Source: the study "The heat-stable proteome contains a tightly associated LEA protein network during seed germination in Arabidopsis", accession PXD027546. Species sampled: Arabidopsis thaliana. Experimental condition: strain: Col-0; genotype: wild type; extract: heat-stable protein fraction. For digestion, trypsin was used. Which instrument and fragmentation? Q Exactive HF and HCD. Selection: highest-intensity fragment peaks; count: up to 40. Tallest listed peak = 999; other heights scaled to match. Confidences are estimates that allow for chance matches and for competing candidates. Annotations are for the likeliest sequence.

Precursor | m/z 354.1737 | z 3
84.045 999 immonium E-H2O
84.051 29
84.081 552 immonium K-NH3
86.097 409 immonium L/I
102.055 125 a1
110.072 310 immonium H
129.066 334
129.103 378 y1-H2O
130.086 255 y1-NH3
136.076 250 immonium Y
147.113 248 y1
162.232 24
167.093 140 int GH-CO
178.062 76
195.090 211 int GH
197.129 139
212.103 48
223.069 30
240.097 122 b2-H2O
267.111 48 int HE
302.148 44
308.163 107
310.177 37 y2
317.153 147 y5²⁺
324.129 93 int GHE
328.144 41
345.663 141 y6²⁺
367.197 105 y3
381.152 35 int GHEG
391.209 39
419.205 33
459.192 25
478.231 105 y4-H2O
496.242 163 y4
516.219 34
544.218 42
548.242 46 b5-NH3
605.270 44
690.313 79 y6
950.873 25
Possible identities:
- EQLGHEGYK | 99%
Calculated monoisotopic mass: 1059.4985 Da
Intensity explained: 82%
Neutral mass: 1059.499 Da
Order not fixed by the main ion series: E1-L3